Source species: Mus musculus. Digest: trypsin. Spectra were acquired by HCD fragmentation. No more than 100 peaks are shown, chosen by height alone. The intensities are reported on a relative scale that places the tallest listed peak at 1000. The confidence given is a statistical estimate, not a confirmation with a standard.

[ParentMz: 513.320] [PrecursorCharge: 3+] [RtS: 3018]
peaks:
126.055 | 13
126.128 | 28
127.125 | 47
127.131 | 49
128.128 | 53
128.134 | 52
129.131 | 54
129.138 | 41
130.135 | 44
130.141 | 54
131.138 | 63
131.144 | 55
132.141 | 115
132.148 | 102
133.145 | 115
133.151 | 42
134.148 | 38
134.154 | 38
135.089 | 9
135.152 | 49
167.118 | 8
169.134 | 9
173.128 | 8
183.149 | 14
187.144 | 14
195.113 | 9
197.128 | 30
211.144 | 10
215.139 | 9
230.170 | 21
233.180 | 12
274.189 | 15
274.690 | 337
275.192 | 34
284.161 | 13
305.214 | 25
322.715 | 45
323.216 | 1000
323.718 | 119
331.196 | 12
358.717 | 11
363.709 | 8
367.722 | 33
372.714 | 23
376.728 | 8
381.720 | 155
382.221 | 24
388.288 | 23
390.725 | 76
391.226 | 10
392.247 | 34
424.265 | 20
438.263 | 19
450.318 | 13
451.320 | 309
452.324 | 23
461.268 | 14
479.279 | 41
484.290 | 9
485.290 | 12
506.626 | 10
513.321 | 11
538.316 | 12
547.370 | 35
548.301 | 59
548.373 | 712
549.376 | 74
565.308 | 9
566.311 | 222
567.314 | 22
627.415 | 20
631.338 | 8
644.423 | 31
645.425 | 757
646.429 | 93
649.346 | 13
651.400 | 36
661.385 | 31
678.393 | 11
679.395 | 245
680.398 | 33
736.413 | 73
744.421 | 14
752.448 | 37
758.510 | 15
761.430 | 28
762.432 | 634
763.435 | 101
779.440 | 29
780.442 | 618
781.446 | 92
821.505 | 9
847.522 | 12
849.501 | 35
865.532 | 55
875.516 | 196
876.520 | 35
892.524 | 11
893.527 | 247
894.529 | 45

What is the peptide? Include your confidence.
(+304.21)-SSSLTLPPK(+304.21)
Posterior probability: 0.99

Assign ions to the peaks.
reporter ion (126.13); reporter ion (127.13); reporter ion (127.13); reporter ion (128.13); reporter ion (128.13); reporter ion (129.13); reporter ion (129.14); reporter ion (130.14); reporter ion (130.14); reporter ion (131.14); reporter ion (131.14); reporter ion (132.14); reporter ion (132.15); reporter ion (133.15); reporter ion (133.15); reporter ion (134.15); reporter ion (134.15); reporter ion (135.15); int PP-CO (167.12); int LP-CO (183.15); int LT-CO (187.14); int PP (195.11); int LT-H2O (197.13); int LP (211.14); int LT (215.14); y2(2+) (274.69); y2(2+) M+1 (275.19); tag ion (305.21); y3(2+) (323.22); y3(2+) M+1 (323.72); b1 (392.25); y1 (451.32); y1 M+1 (452.32); b2-H2O (461.27); b2 (479.28); p(3+) (513.32); a3 (538.32); b3-H2O (548.30); y2 (548.37); y2 M+1 (549.38); b3 (566.31); b3 M+1 (567.31); y3-H2O (627.42); y3 (645.43); y3 M+1 (646.43); a4 (651.40); b4-H2O (661.39); b4 (679.40); b4 M+1 (680.40); a5 (752.45); y4 (758.51); b5-H2O (762.43); b5-H2O M+1 (763.44); b5 (780.44); b5 M+1 (781.45); a6 (865.53); b6-H2O (875.52); b6-H2O M+1 (876.52); b6 (893.53); b6 M+1 (894.53)

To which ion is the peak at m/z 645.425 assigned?
mz=645.425; ion=y3; description=the last 3 residues (PPK), charge 1+